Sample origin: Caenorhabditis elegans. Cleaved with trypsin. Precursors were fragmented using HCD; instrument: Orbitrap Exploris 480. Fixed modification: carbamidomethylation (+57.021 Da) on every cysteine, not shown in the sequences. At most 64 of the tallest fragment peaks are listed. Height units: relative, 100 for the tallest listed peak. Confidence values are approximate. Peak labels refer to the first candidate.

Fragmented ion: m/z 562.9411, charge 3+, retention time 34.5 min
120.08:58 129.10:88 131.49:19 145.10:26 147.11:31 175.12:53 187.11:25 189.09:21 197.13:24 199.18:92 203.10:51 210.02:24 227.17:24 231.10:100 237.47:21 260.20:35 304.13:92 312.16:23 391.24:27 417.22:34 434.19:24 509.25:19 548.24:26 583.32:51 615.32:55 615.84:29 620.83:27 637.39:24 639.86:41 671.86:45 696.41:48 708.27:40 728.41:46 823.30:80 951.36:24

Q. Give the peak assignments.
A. 175.12 y1, 434.19 y4, 548.24 y5, 708.27 y6, 823.30 y7, 951.36 y8, 227.17 b2, 637.39 b6, 199.18 a2, 312.16 VDP internal

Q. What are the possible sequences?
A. IIVDPVVQDCNGSDR
Confidence: near certain, 99%

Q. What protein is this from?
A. RNA-directed RNA polymerase (ego-1, G5EBQ3), residues 225 to 239.

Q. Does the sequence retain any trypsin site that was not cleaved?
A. No missed cleavages.

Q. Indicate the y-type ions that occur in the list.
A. y1, y4, y5, y6, y7 and y8.